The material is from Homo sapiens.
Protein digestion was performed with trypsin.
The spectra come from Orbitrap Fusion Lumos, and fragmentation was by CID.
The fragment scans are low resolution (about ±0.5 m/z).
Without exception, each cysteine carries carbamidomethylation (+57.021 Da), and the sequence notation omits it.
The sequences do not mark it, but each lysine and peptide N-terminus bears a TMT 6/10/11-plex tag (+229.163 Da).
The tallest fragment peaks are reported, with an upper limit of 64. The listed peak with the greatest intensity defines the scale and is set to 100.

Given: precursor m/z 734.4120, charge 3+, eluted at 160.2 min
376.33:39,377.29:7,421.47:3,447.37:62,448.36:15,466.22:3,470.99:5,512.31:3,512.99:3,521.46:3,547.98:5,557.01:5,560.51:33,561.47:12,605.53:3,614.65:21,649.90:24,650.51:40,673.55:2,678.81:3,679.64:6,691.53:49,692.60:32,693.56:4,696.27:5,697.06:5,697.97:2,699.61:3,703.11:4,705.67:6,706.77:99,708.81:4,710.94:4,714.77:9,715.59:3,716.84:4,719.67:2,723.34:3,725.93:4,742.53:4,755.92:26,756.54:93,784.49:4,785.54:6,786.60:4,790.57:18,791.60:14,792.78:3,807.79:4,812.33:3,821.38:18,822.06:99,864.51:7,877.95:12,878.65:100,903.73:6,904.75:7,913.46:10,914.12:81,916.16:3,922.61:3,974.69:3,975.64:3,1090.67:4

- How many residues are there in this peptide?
  Peptide length = 17 residues.

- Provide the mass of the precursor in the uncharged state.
  Mass (neutral) 2200.214 Da, computed as (m/z − 1.00728) × 3.

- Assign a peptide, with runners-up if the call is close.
  LSGCHGVTADALVMLAK
Estimated confidence: confident, 99%

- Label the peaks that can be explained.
  376.33 y1
447.37 y2
560.51 y3
691.53 y4
790.57 y5
903.73 y6
974.69 y7
784.49 b5
521.46 b8^2
557.01 b9^2
649.90 b11^2
706.77 b12^2
755.92 b13^2
821.38 b14^2
913.46 b16^2
614.65 b10^2 or y16-H2O^3
377.29 y1 iso1
448.36 y2 iso1
561.47 y3 iso1